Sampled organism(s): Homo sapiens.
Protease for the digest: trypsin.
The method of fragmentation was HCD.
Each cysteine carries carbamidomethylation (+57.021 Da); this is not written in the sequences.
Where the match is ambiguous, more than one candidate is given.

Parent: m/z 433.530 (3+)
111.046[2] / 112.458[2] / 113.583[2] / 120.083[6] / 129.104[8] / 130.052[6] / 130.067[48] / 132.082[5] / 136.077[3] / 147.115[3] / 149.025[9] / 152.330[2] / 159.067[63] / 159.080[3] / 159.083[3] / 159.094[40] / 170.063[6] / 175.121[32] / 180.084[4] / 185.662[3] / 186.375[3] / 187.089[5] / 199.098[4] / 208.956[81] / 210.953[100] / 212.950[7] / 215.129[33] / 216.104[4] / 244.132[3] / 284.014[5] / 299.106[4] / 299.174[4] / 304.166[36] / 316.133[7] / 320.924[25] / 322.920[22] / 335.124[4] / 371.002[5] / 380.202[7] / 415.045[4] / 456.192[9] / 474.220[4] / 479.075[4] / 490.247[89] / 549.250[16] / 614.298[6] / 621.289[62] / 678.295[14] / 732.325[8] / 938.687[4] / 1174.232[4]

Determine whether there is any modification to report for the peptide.
Yes. What should be reported: oxidation on M3.

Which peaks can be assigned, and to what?
159.094 = immonium W; 175.121 = y1; 299.174 = b3-CH4SO; 304.166 = y2; 490.247 = y3; 614.298 = b5-CH4SO; 621.289 = y4; 678.295 = b5; 732.325 = y5-H2O

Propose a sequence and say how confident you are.
KSM(+15.99)WEMWER (99%)